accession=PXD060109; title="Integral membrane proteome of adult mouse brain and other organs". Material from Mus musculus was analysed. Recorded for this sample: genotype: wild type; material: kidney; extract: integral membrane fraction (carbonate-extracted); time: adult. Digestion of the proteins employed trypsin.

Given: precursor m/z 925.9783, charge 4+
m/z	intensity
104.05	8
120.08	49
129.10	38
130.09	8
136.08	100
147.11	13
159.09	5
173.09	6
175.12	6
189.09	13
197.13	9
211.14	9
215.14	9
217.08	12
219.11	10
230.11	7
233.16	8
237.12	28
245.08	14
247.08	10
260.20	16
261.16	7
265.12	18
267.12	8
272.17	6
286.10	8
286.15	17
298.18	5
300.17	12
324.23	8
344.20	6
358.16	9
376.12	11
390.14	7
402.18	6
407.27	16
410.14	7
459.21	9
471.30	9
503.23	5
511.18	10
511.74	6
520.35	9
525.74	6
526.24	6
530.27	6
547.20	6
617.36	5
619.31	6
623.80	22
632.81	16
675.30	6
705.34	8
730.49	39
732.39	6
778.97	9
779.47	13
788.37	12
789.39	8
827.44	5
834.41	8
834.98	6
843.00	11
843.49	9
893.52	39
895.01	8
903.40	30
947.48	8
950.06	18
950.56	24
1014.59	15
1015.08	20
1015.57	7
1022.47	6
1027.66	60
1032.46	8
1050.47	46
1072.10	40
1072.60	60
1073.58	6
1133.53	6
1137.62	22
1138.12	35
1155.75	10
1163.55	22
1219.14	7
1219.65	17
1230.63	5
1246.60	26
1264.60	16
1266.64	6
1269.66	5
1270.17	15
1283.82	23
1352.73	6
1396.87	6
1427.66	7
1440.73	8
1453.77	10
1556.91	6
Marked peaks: 147.11 -> y_1; 260.20 -> y_2; 407.27 -> y_3; 520.35 -> y_4; 730.49 -> y_6; 1027.66 -> y_9; 1155.75 -> y_10; 1283.82 -> y_12; 1396.87 -> y_13; 1556.91 -> y_14; 778.97 -> y_14^2; 843.00 -> y_15^2; 893.52 -> y_16^2; 950.06 -> y_17^2; 1014.59 -> y_18^2; 1072.10 -> y_19^2; 1137.62 -> y_20^2; 1219.14 -> y_21^2; 1269.66 -> y_22^2; 217.08 -> b_2; 547.20 -> b_5; 675.30 -> b_6; 788.37 -> b_7; 903.40 -> b_8; 1050.47 -> b_9; 525.74 -> b_9^2; 1163.55 -> b_10; 1264.60 -> b_11; 632.81 -> b_11^2; 1427.66 -> b_12; 129.10 -> y_1-H2O; 130.09 -> y_1-NH3; 286.10 -> b_3-H2O; 1032.46 -> b_9-H2O; 1246.60 -> b_11-H2O; 623.80 -> b_11-H2O^2; 705.34 -> b_12-H2O^2; 189.09 -> a_2; 197.13 -> int IT-H2O; 211.14 -> int IP; 215.14 -> int IT; 230.11 -> int TQ; 233.16 -> int FI-CO; 237.12 -> int TY-CO; 245.08 -> int DE; 247.08 -> int MD; 261.16 -> int FI; 265.12 -> int TY; 298.18 -> int PSI; 324.23 -> int IPL; 358.16 -> int DEL; 376.12 -> int MDE; 390.14 -> int TQC[Carbamidomethyl]; 402.18 -> int QC[Carbamidomethyl]I; 410.14 -> int YMD; 471.30 -> int PLLF; 503.23 -> int LTQC[Carbamidomethyl]; 511.18 -> int TYMD; 104.05 -> Imm-M; 120.08 -> Imm-F; 136.08 -> Imm-Y; 779.47 -> y_14^2+i; 950.56 -> y_17^2+i; 1072.60 -> y_19^2+i; 1138.12 -> y_20^2+i; 1219.65 -> y_21^2+i; 1270.17 -> y_22^2+i
Sequence: DTSQDKLDFITYMDELTQC[Carbamidomethyl]IGAKPSIPLLFIK
How sure: very high, 99%
Could also be: none found
Calculated mass: 3699.8780 Da | Error: +1.7 ppm | Bond coverage: 24 of 31 | Taxon: Mus musculus | Residues whose order the peaks leave open: D1-T2, S3-D5, G21-A22, P24-I26, P27-L28